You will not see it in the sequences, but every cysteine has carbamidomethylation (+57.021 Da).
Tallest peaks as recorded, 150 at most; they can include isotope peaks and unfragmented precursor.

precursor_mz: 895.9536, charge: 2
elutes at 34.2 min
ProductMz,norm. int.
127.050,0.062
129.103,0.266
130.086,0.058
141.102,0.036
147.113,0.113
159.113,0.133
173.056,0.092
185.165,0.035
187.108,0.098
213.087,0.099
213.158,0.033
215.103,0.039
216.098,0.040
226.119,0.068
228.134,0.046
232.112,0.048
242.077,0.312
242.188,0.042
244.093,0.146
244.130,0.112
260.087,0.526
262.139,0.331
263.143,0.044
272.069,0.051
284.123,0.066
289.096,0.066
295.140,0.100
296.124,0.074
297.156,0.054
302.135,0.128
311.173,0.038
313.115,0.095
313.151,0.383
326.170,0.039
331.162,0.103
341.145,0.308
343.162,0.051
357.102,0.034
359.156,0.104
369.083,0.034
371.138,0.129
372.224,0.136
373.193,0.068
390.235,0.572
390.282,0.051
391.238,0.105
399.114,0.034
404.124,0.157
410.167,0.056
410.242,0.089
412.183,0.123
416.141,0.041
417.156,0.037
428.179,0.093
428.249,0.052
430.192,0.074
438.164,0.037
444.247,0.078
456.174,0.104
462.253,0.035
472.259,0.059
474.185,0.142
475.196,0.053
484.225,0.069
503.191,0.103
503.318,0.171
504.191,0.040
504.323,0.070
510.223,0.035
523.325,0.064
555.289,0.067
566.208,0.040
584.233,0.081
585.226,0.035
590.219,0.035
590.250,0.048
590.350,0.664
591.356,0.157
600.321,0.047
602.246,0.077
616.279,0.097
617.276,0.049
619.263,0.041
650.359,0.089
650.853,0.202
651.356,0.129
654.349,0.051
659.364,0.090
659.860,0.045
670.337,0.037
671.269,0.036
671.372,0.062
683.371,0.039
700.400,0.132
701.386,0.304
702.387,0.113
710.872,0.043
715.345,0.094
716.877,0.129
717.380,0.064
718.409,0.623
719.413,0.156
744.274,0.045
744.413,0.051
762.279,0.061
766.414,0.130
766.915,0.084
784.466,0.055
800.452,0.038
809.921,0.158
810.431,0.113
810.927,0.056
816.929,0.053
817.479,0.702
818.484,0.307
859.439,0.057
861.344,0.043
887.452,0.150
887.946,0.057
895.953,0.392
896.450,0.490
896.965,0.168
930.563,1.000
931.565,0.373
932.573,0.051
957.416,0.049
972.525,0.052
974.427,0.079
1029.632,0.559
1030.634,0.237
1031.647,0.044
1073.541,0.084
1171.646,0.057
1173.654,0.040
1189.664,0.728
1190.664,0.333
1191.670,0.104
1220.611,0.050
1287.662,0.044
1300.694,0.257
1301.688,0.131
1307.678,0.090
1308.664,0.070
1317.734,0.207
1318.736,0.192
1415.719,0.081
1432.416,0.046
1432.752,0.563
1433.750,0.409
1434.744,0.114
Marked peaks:
y1+	147.113
y2+	262.139
y3+	390.235
y4+	503.318
y5+	590.350
y6+	718.409
y7+	817.479
y8+	930.563
y9+	1029.632
y10+	1189.664
y11+	1317.734
y11++	659.364
y12+	1432.752
y12++	716.877
y13++	766.414
y14++	809.921
b2+	173.056
b3+	260.087
b4+	359.156
b5+	474.185
b6+	602.246
b7+	762.279
b8+	861.344
b9+	974.427
y1-H2O+	129.103
y1-NH3+	130.086
y2-H2O+	244.130
y3-H2O+	372.224
y6-H2O+	700.400
y6-NH3+	701.386
y7-NH3+	800.452
y10-H2O+	1171.646
y11-NH3+	1300.694
y11-H2O++	650.359
y11-NH3++	650.853
y12-NH3+	1415.719
b3-H2O+	242.077
b4-H2O+	341.145
b5-H2O+	456.174
b6-H2O+	584.233
b7-H2O+	744.274
a4+	331.162
precursor-NH3++	887.452
precursor++	895.953
internal-SV-CO	159.113
internal-SV	187.108
internal-VD	215.103
internal-QS	216.098
internal-VQ	228.134
internal-IK	242.188
internal-DQ	244.093
internal-DSV-H2O	284.123
internal-QC	289.096
internal-DSV	302.135
internal-VDQ	343.162
internal-CVL	373.193
internal-DQC	404.124
internal-LVQS	428.249
internal-SVDQ	430.192
internal-SIKD	444.247
internal-CVLV	472.259
internal-VDQC	503.191
y2+ M+1	263.143
y3+ M+1	391.238
internal-VDQC M+1	504.191
y4+ M+1	504.323
y5+ M+1	591.356
y11-NH3++ M+1	651.356
y11++ M+1	659.860
y6-NH3+ M+1	702.387
y12++ M+1	717.380
y6+ M+1	719.413
y13++ M+1	766.915
y7+ M+1	818.484
precursor-NH3++ M+1	887.946
precursor++ M+1	896.450
y8+ M+1	931.565
y8+ M+2	932.573
y9+ M+1	1030.634
y10+ M+1	1190.664
y10+ M+2	1191.670
y11-NH3+ M+1	1301.688
y11+ M+1	1318.736
y12+ M+1	1433.750
y12+ M+2	1434.744
Sequence: GDSVDQCVLVQSIKDK
Probability: 99%
Formula: C74H127N21O28S; Share of listed intensity explained: 80%; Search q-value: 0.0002; Observed mass: 1789.893 Da

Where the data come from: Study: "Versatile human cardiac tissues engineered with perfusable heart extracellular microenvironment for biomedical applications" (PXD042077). Sample source (organism): Sus scrofa domesticus. Sample conditions: material: decellularized heart extracellular matrix hydrogel. Proteins were cut into peptides with trypsin. Acquired on Q Exactive HF with HCD.